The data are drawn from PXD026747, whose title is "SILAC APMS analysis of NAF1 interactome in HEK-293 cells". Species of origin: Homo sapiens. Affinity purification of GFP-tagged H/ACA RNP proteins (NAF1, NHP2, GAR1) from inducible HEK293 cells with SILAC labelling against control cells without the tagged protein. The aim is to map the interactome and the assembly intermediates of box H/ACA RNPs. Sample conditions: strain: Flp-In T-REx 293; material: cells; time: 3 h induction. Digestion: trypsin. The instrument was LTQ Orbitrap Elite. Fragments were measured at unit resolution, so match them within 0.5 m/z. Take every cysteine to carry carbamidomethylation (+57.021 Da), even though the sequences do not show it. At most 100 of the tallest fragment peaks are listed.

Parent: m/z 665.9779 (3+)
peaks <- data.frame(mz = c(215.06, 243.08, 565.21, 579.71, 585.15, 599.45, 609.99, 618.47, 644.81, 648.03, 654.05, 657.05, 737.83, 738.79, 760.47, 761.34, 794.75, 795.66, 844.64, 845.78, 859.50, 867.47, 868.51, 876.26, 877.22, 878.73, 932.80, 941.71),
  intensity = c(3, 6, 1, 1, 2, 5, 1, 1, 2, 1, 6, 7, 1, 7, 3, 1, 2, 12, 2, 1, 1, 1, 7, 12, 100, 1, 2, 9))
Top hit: LEYNYNSHNVYIM[Oxidation]ADK[Label:13C(6)] (fairly high)
Molecular formula: C82[13C]6H128N22O29S
Precursor error: -1.0 ppm
Matched intensity: 76%
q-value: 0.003
Source protein: Green fluorescent protein (GFP, P42212)
Organism: Aequorea victoria
Observed mass: 1994.912 Da
Ion assignments:
a2	215.06
b2	243.08
y5	599.45
y12²⁺	738.79
y13²⁺	795.66
y14-H2O²⁺	868.51
y14²⁺	877.22
y15-H2O²⁺	932.80
y15²⁺	941.71